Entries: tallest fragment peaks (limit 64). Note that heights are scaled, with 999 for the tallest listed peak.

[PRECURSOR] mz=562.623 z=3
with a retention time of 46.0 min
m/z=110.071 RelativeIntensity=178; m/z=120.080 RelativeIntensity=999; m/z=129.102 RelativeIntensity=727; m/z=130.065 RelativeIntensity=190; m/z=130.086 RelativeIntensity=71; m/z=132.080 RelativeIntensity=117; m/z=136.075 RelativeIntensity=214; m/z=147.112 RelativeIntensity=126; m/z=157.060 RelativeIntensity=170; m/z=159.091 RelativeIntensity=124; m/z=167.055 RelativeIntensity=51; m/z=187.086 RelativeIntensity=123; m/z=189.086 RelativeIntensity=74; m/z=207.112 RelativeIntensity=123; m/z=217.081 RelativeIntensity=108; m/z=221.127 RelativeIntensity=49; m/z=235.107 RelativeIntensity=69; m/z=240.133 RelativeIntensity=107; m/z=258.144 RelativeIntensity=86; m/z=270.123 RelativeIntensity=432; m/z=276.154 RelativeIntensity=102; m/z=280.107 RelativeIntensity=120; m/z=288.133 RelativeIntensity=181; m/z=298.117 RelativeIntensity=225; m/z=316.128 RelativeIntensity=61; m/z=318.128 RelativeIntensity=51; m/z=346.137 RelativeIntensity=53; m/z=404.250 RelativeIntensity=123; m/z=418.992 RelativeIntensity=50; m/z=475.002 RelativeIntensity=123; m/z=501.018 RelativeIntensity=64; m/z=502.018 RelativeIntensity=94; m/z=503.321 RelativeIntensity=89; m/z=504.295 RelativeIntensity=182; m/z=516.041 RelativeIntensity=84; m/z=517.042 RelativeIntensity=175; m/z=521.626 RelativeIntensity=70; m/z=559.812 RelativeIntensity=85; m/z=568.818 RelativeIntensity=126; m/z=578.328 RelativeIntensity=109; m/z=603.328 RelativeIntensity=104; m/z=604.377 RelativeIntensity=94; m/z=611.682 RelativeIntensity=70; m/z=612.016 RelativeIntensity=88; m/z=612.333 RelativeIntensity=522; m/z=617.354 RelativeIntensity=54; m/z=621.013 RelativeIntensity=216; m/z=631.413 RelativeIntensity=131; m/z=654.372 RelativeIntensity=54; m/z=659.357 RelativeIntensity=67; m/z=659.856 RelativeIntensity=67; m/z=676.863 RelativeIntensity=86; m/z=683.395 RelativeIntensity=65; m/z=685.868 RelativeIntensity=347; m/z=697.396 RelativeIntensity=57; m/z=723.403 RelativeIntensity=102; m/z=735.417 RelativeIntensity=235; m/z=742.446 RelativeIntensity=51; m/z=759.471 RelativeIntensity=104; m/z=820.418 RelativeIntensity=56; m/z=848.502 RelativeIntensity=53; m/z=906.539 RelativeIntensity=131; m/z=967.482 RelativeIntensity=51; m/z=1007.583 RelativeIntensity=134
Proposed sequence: EWFSETFQKVKEK (near certain)
Modified residues: none | Calculated monoisotopic mass: 1684.8461 Da | Intensity explained: 58% | Cleavages seen: 11 of 12 | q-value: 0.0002 | Neutral mass: 1684.847 Da
Explained peaks: 120.080 -> imm F, 129.102 -> y1-H2O, 130.086 -> y1-NH3, 147.112 -> y1, 159.091 -> imm W, 189.086 -> internal SE-CO, 207.112 -> internal FS-CO, 217.081 -> internal SE, 235.107 -> internal FS, 258.144 -> y2-H2O, 276.154 -> y2, 288.133 -> a2, 298.117 -> b2-H2O, 316.128 -> b2, 318.128 -> internal SET, 404.250 -> y3, 503.321 -> y4, 504.295 -> y8^2+, 559.812 -> y9-H2O^2+, 568.818 -> y9^2+, 603.328 -> y10-H2O^2+, 612.333 -> y10^2+, 631.413 -> y5, 676.863 -> y11-H2O^2+, 685.868 -> y11^2+, 742.446 -> y6-NH3, 759.471 -> y6, 906.539 -> y7, 1007.583 -> y8

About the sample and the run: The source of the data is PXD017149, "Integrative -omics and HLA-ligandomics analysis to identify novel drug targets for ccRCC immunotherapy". The sample was obtained from Homo sapiens. There was no protease digestion in this experiment. The mass spectrometer used was LTQ Orbitrap, with HCD as the fragmentation method.